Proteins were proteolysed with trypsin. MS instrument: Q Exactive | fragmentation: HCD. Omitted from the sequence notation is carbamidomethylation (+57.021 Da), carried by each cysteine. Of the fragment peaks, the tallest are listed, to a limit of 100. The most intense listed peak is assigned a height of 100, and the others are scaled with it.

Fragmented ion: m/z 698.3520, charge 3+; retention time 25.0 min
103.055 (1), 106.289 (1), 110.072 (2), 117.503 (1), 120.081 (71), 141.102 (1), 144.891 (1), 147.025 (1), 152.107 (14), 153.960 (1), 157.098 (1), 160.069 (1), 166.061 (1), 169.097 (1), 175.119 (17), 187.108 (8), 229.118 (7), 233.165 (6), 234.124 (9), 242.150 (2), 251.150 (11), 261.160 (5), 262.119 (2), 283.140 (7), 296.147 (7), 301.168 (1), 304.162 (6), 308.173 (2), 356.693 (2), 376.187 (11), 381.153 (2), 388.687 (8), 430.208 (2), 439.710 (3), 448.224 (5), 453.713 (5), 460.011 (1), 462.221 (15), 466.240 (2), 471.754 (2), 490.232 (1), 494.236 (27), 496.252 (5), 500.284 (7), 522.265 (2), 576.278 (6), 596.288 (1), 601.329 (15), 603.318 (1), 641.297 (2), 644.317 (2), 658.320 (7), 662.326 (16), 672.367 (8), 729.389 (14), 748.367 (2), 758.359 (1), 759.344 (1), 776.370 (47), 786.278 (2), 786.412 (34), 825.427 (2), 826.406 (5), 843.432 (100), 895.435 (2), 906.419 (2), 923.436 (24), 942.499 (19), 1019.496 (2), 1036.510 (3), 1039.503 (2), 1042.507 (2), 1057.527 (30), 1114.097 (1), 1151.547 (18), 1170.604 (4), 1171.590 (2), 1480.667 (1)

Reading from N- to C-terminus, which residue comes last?
R (arginine).

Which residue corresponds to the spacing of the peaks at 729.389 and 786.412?
gap=57.023; residue=glycine (G); residue mass=57.021

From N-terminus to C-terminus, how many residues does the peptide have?
20 amino acid residues.

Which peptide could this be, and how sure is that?
LHGGEPANFLDVGGGATK[Crotonyl]ER (very high)

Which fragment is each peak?
175.119	y1
304.162	y2
500.284	y3
601.329	y4
301.168	y4 2+
672.367	y5
729.389	y6
786.412	y7
843.432	y8
942.499	y9
471.754	y9 2+
1057.527	y10
1170.604	y11
251.150	b2
308.173	b3
494.236	b5
296.147	b6 2+
662.326	b7
776.370	b8
388.687	b8 2+
923.436	b9
462.221	b9 2+
1151.547	b11
576.278	b11 2+
825.427	y8-H2O
826.406	y8-NH3
644.317	b7-H2O
758.359	b8-H2O
759.344	b8-NH3
453.713	b9-NH3 2+
1019.496	b10-NH3
466.240	a5
141.102	internal PA-CO
157.098	internal VG
169.097	internal PA
229.118	internal LD
233.165	internal FL-CO
234.124	internal NF-CO
261.160	internal FL
262.119	internal NF
283.140	internal PAN
376.187	internal FLD
381.153	internal HGGE
430.208	internal PANF
490.232	internal NFLD
658.320	internal PANFLD
110.072	immonium H
120.081	immonium F